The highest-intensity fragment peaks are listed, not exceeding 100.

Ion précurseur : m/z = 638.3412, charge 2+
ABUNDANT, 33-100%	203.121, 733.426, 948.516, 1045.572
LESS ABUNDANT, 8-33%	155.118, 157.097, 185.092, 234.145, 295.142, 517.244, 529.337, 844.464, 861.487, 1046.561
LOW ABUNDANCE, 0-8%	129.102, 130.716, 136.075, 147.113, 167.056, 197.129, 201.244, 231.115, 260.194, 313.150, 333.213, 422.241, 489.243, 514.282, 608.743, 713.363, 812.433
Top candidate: VMPSQGFPVVSK
Certainty: very strong
Runners-up: -
Mods: none
Formula: C58H94N14O16S
Precursor mass error: -1.1 ppm
Bond coverage: 8 of 11
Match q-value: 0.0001
Source protein: RNA polymerase II-associated protein 1 (LOC113494497, A0A7E5VK51)
Residues: 133-144
Neutral mass: 1274.668 Da
Marked peaks: 129.102: y1-H2O, 147.113: y1, 157.097: int(PS-CO), 185.092: int(PS), 197.129: int(PV), 203.121: a2, 231.115: b2, 234.145: y2, 295.142: int(PSQ-H2O), 313.150: int(PSQ), 333.213: y3, 422.241: y8-H2O²⁺, 514.282: y10-H2O²⁺, 517.244: int(PSQGF), 529.337: y5, 733.426: y7, 844.464: y8-NH3, 861.487: y8, 948.516: y9, 1045.572: y10

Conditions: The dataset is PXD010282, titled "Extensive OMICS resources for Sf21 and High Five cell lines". Species in the dataset: Spodoptera frugiperda and Trichoplusia ni. Sample details: strain: High Five; material: cells; extract: tryptic peptides, high pH reversed-phase prefractionated; method: MaxQuant Andromeda peak list, HCD FTMS. The digest was prepared with trypsin. Note that fragments of known charge are reported as if singly charged.